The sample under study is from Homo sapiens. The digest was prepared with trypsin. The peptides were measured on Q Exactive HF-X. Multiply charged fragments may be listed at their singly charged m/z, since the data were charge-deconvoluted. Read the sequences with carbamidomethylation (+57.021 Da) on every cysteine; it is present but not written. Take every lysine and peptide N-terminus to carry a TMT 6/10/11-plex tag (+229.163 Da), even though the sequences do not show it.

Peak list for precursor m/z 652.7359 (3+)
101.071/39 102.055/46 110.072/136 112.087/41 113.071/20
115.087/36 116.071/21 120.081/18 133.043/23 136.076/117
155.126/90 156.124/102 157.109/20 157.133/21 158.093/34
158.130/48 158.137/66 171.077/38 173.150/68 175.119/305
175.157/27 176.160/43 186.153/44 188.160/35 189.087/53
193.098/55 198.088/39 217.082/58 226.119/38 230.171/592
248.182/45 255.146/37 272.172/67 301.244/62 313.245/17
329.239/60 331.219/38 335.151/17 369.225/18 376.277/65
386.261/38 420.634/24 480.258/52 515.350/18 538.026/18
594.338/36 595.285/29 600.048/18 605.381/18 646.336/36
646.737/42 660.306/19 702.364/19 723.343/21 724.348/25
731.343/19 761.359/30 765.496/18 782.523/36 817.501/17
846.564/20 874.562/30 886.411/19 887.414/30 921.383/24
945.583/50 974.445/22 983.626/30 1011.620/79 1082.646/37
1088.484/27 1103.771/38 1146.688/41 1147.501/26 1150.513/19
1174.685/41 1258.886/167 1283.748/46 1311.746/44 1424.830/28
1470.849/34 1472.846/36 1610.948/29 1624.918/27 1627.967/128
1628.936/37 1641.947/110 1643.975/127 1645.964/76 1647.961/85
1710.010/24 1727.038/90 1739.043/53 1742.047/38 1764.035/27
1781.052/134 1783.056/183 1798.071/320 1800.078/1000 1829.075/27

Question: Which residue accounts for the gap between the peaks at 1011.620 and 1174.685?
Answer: For a gap of 163.065, the match is tyrosine (Y), with residue mass 163.063.

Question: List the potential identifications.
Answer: VGMKHYHLKR
ID confidence: near certain

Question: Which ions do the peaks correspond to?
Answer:
m/z 110.07: imm. H
m/z 112.09: imm. R-NH3
m/z 136.08: imm. Y
m/z 157.11: y1-H2O
m/z 158.09: y1-NH3
m/z 175.12: y1
m/z 230.17: intact tag
m/z 301.24: a1
m/z 329.24: b1
m/z 386.26: b2
m/z 515.35: y2-NH3
m/z 646.74: prec-H2O+++
m/z 765.50: y4-NH3
m/z 782.52: y4
m/z 846.56: a4
m/z 874.56: b4
m/z 945.58: y5
m/z 983.63: a5
m/z 1011.62: b5
m/z 1082.65: y6
m/z 1146.69: a6
m/z 1174.69: b6
m/z 1283.75: a7
m/z 1311.75: b7
m/z 1424.83: b8
m/z 1610.95: y9-NH3
m/z 1627.97: y9

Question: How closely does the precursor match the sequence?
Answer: theoretical_mz=652.7359; error=-0.1 ppm.

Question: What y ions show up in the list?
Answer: y1, y4, y5, y6 and y9.

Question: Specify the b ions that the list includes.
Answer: b1, b2, b4, b5, b6, b7 and b8.

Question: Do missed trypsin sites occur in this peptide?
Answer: 2 left uncut: after K4 and K9.